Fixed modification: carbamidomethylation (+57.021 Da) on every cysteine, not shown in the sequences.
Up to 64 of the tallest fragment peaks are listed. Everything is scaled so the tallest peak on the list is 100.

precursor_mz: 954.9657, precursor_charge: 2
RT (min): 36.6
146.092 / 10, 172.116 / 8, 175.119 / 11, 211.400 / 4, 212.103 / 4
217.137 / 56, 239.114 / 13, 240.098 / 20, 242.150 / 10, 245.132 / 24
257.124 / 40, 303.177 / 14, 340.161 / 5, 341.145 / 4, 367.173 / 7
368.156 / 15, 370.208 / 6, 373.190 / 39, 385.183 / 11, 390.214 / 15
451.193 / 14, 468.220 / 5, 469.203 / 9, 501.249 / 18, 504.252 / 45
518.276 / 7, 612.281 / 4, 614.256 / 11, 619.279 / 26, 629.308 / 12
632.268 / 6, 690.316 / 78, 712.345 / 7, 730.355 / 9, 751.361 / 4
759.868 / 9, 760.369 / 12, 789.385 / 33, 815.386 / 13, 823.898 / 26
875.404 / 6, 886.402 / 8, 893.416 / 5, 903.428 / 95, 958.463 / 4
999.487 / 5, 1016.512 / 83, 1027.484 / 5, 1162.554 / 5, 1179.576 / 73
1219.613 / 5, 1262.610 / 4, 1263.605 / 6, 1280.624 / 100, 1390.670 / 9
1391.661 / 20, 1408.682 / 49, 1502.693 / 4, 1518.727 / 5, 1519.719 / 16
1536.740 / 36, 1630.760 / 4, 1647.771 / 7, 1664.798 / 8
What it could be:
1. MIQQQTYLNVADNSGAR (prob. 0.99)
Elemental formula: C79H129N25O28S; Mass error: +0.5 ppm; Intensity explained: 86%; Protein match: Large ribosomal subunit protein uL14 (rplN, P73310); Location: 1-17; Stretches of unproven order: M1-I2, G15-A16
Ion assignments: 175.119 (y1), 303.177 (y3), 390.214 (y4), 504.252 (y5), 619.279 (y6), 690.316 (y7), 789.385 (y8), 903.428 (y9), 1016.512 (y10), 1179.576 (y11), 1280.624 (y12), 1408.682 (y13), 1536.740 (y14), 1664.798 (y15), 245.132 (b2), 373.190 (b3), 501.249 (b4), 629.308 (b5), 730.355 (b6), 893.416 (b7), 1219.613 (b10), 1519.719 (b13), 886.402 (y9-NH3), 999.487 (y10-NH3), 1162.554 (y11-NH3), 1262.610 (y12-H2O), 1263.605 (y12-NH3), 1390.670 (y13-H2O), 1391.661 (y13-NH3), 1518.727 (y14-H2O), 759.868 (y14-H2O++), 1647.771 (y15-NH3), 823.898 (y15-H2O++), 612.281 (b5-NH3), 712.345 (b6-H2O), 875.404 (b7-H2O), 1502.693 (b13-NH3), 217.137 (a2), 242.150 (internal IQ), 257.124 (internal QQ), 370.208 (internal IQQ), 385.183 (internal QQQ), 760.369 (y14-H2O++ 13C)

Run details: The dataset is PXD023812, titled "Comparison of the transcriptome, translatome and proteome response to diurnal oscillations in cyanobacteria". The sample is from Synechocystis sp. PCC 6803 substr. GT-I. Recorded for this sample: strain: PCC 6803 substrain GT-I; material: cells; medium: BG-11; setting: turbidostat photobioreactor, artificial day-night light regime, 7% CO2. The peptides result from digestion with trypsin. Data were collected with HCD fragmentation on Q Exactive HF.